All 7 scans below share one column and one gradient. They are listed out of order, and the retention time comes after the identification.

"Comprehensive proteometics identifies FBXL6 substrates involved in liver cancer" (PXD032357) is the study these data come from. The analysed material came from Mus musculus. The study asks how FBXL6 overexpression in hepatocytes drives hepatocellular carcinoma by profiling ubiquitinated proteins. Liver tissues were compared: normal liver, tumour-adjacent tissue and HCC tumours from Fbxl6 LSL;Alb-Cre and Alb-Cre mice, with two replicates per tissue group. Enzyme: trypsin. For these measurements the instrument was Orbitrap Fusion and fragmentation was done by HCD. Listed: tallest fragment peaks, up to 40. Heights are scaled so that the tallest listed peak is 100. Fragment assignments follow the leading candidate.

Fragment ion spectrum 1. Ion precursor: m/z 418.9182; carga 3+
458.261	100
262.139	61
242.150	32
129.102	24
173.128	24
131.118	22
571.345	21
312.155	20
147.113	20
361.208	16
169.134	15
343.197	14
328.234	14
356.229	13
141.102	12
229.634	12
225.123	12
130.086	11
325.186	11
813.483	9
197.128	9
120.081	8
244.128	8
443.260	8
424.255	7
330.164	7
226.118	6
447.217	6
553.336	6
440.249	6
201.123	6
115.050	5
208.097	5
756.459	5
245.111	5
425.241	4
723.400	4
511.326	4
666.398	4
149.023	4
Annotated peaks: 147.113: y1; 262.139: y2; 361.208: y3; 458.261: y4; 229.634: y4++; 571.345: y5; 813.483: y6; 242.150: b2; 343.197: b3; 129.102: y1-H2O; 130.086: y1-NH3; 244.128: y2-H2O; 245.111: y2-NH3; 440.249: y4-H2O; 553.336: y5-H2O; 225.123: b2-NH3; 325.186: b3-H2O; 424.255: b4-H2O; 425.241: b4-NH3; 666.398: b5-H2O; 169.134: int PV-CO; 173.128: int TV-CO; 197.128: int PV; 201.123: int TV; 312.155: int PVD; 328.234: int K(gg)L-CO; 356.229: int K(gg)L; 443.260: int TVK(gg)
Sequence: LQTVK(gg)LPVDK (99%)
RT: 15.8 min

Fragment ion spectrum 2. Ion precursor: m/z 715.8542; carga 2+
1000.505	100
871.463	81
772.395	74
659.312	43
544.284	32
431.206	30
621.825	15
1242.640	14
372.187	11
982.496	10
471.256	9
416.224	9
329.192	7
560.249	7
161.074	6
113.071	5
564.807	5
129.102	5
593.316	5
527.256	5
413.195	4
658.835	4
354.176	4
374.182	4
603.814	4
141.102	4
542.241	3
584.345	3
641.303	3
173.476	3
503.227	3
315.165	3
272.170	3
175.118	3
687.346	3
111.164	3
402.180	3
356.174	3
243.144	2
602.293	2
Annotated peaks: 175.118: y1; 272.170: y2; 329.192: y3; 416.224: y4; 544.284: y5; 871.463: y8; 1000.505: y9; 1242.640: y10; 621.825: y10++; 687.346: y11++; 431.206: b3; 560.249: b4; 659.312: b5; 772.395: b6; 527.256: y5-NH3; 982.496: y9-H2O; 413.195: b3-H2O; 542.241: b4-H2O; 641.303: b5-H2O; 161.074: a2; 354.176: int K(gg)E-H2O; 372.187: int K(gg)E; 374.182: int MK(gg); 471.256: int K(gg)EV; 503.227: int MK(gg)E; 602.293: int MK(gg)EV
Sequence: GMK(gg)EVLDQSGPR (99%)
RT: 11.6 min

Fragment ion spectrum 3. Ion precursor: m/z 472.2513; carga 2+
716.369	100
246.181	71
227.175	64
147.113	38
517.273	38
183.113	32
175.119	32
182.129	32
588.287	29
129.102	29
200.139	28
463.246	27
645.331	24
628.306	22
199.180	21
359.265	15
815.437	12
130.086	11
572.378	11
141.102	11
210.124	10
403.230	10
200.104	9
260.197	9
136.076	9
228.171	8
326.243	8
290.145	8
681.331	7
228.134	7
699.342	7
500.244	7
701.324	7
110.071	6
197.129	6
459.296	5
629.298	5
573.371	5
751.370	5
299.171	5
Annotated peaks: 175.119: y1; 290.145: y2; 403.230: y3; 517.273: y4; 645.331: y5; 716.369: y6; 815.437: y7; 228.134: b2; 299.171: b3; 500.244: y4-NH3; 628.306: y5-NH3; 699.342: y6-NH3; 210.124: b2-H2O; 751.370: b7-H2O; 200.139: a2; 463.246: prec-H2O++; 200.104: int AQ
Sequence: QVAQNLDR (99%)
RT: 4.8 min

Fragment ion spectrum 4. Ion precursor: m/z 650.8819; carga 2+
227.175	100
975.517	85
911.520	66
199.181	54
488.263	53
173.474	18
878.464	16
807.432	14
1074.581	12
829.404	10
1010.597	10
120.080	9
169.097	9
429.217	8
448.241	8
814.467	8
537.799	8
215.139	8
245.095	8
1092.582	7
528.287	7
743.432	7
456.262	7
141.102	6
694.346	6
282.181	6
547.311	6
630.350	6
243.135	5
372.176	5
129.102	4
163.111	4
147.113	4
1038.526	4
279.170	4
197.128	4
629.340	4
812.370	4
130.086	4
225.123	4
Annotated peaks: 147.113: y1; 448.241: y4; 547.311: y5; 694.346: y6; 807.432: y7; 878.464: y8; 975.517: y9; 488.263: y9++; 1074.581: y10; 537.799: y10++; 227.175: b2; 129.102: y1-H2O; 130.086: y1-NH3; 630.350: y6-CH4SO; 743.432: y7-CH4SO; 814.467: y8-CH4SO; 911.520: y9-CH4SO; 456.262: y9-CH4SO++; 199.181: a2; 141.102: int PA-CO; 169.097: int PA; 197.128: int VP; 282.181: int PAL; 429.217: int PALM(ox); 528.287: int PALM(ox)V
Sequence: ILVPALM(ox)VTAEK (99%)
RT: 30.6 min

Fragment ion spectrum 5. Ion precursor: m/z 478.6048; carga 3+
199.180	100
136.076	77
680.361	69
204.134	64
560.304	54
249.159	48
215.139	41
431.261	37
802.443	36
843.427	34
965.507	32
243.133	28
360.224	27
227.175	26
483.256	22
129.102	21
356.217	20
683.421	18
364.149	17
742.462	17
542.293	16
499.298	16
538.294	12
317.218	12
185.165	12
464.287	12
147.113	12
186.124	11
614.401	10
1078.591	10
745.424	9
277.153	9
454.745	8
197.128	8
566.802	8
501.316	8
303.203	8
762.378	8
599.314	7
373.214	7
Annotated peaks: 147.113: y1; 204.134: y2; 303.203: y3; 360.224: y4; 431.261: y5; 560.304: y6; 802.443: y7; 965.507: y8; 483.256: y8++; 1078.591: y9; 227.175: b2; 356.217: b3; 129.102: y1-H2O; 186.124: y2-H2O; 542.293: y6-H2O; 199.180: a2; 215.139: int IE-CO; 243.133: int IE; 136.076: imm. Y
Sequence: LIELYK(gg)EAGVGK (99%)
Looks chimeric with: LYSEFLGK [z=2] - 277.153: b2; 317.218: y3; 464.287: y4; 680.361: y6; 843.427: y7
RT: 20.1 min

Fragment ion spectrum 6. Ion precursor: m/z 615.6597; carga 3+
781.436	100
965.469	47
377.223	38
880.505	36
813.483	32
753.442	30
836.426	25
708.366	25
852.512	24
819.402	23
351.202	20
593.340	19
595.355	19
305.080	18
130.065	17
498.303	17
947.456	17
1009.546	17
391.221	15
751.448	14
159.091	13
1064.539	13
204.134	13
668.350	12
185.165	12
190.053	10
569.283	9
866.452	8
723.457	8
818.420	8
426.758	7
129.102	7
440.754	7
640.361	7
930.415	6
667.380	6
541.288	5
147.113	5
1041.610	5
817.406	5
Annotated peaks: 147.113: y1; 204.134: y2; 351.202: y3; 593.340: y4; 708.366: y5; 836.426: y6; 965.469: y7; 1064.539: y8; 498.303: b4; 595.355: b5; 781.436: b6; 391.221: b6++; 880.505: b7; 440.754: b7++; 1009.546: b8; 129.102: y1-H2O; 818.420: y6-H2O; 819.402: y6-NH3; 947.456: y7-H2O; 185.165: a2; 753.442: a6; 852.512: a7; 569.283: int REPW; 159.091: imm. W
Sequence: IVREPWVEQDK(gg)FGK (99%)
RT: 17.3 min

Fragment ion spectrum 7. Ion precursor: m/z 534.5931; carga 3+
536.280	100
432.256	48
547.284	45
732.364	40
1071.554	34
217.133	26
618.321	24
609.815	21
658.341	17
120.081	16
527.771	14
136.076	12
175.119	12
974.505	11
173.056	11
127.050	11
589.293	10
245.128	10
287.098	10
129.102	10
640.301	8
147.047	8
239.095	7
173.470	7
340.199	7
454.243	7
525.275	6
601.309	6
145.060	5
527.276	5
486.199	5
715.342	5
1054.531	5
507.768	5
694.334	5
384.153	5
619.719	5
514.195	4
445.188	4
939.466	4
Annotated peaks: 175.119: y1; 432.256: y4; 547.284: y5; 618.321: y6; 732.364: y7; 974.505: y8; 1071.554: y9; 536.280: y9++; 609.815: y10++; 658.341: y11++; 173.056: b2; 287.098: b3; 384.153: b4; 715.342: y7-NH3; 1054.531: y9-NH3; 527.276: y9-H2O++; 527.771: y9-NH3++; 514.195: b5-NH3; 145.060: a2; 217.133: int PF-CO; 245.128: int PF; 340.199: int PK(gg); 454.243: int PK(gg)N; 525.275: int PK(gg)NA; 601.309: int FPK(gg)N; 640.301: int PK(gg)NAD; 120.081: imm. F
Sequence: GDNPFPK(gg)NADGTVR (99%)
RT: 10.8 min